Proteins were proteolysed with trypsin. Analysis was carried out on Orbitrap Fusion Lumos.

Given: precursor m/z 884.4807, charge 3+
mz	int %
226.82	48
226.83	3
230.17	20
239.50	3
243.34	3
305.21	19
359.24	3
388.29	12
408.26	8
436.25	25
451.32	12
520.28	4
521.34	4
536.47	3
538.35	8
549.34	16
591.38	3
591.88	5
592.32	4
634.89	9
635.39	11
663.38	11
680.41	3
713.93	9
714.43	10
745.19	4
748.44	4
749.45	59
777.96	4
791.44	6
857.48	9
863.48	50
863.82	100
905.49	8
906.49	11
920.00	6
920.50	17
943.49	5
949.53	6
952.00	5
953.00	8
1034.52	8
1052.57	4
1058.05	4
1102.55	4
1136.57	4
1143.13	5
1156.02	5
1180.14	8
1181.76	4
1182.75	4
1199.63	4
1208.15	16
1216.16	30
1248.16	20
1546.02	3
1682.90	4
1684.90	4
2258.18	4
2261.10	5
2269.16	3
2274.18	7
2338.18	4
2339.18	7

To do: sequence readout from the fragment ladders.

With a charge of 3+, the precursor at m/z 884.4807 amounts to 2650.420 Da as a neutral molecule.

y ladder as read from the C-terminus, with water plus a proton (19.018) as the base:
y1 451.32: +432.30 = K(+304.21)
y2 538.35: +87.03 = S
y4 749.45: +211.10 = maybe N + P; order not shown
y5 1181.76: +432.31 = K(+304.21)
Subtracting the last y ion from MH+: 1469.67 = an unread stretch

In the b series, reading runs from the N-terminus and begins at a proton (1.007):
b1 436.25: +435.24 = M with the terminal +304.21
b2 549.34: +113.09 = L/I
b3 663.38: +114.04 = N
b4 791.44: +128.06 = Q
b5 905.49: +114.05 = N
b6 1034.52: +129.03 = E

Given the precursor mass, the b ion at 1034.52 and the y ion at 1181.76 break bonds that are 436.15 apart: an unread stretch

Partial sequence: [+304.2071]-MLNQNE{436.15}K[+304.2071]{211.10}SK[+304.2071]. L stands for leucine or isoleucine, which have the same mass.

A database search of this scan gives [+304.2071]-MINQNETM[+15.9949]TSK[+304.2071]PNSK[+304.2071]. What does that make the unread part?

TM[+15.9949]TS accounts for the 436.15 gap (calc. 436.163).
PN accounts for the 211.10 gap (calc. 211.096).
Total: 2650.424 Da calculated, 2650.420 Da from the precursor.

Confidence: firm
Peak assignments: {"intact tag": 305.21, "a1": 408.26, "b1": 436.25, "y1": 451.32, "a2": 521.34, "y2": 538.35, "b2": 549.34, "y5++": 591.38, "y6++": 634.89, "a3": 635.39, "b3": 663.38, "y4": 749.45, "b4": 791.44, "b5": 905.49, "b11-NH3++": 943.49, "b11++": 952.00, "b6": 1034.52, "y5": 1181.76}